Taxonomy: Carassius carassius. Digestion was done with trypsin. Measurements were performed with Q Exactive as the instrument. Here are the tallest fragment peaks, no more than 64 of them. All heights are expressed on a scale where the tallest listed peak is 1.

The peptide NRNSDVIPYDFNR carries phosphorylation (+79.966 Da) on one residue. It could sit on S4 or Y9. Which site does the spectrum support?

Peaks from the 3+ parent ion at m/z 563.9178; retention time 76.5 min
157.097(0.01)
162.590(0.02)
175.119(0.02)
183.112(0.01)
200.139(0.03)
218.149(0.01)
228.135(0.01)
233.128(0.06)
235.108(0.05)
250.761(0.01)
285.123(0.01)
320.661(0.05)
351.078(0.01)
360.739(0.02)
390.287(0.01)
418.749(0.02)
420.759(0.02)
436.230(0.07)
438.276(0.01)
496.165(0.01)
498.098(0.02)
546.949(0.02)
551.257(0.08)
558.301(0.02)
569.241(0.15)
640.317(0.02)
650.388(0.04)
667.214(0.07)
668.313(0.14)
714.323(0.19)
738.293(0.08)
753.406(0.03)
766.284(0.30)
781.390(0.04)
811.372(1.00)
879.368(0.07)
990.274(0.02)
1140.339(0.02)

The modified residue is S4: NRNS[+79.9663]DVIPYDFNR. What is seen for y5+ at 714.323, b6+ at 766.284 and y6+ at 811.372 fits S4 and does not fit Y9.

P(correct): 99%
Ions assigned:
y6+	811.372
b6+	766.284
y5+	714.323
b5-H3PO4+	569.241
b6-H3PO4+	668.313
y4+	551.257
a6+	738.293
y3+	436.230
b5+	667.214
b7+	879.368
b7-H3PO4+	781.390
y1+	175.119
b5-H3PO4++	285.123